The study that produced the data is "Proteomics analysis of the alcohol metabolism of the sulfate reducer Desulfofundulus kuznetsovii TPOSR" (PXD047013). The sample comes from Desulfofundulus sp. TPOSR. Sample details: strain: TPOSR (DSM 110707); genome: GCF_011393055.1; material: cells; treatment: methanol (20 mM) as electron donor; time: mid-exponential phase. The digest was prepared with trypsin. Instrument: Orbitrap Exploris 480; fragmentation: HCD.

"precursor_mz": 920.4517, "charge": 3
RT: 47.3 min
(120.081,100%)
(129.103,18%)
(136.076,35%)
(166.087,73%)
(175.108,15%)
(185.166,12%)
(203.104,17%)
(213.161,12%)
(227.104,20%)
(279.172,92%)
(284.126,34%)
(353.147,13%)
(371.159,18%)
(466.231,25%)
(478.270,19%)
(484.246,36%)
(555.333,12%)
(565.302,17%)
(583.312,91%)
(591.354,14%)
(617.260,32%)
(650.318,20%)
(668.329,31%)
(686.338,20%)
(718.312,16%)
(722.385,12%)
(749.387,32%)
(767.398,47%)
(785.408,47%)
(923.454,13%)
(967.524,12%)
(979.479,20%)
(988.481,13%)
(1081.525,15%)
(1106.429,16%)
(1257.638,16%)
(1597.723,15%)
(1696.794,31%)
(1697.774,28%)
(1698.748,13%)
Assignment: TTPEGSIVPDAGFETGTDDLKSYVLF
Posterior probability: 60%
Assigned peaks: 120.081 imm. F; 136.076 imm. Y; 166.087 y1; 175.108 a2; 185.166 int IV-CO; 203.104 b2; 213.161 int IV; 227.104 int PE; 279.172 y2; 284.126 int PEG; 371.159 int PEGS; 478.270 int KSYV; 484.246 int PEGSI; 583.312 int PEGSIV; 617.260 int PDAGFE; 668.329 b7-H2O; 686.338 b7; 767.398 b8-H2O; 785.408 b8; 967.524 y8-NH3; 979.479 b10-H2O; 1257.638 y11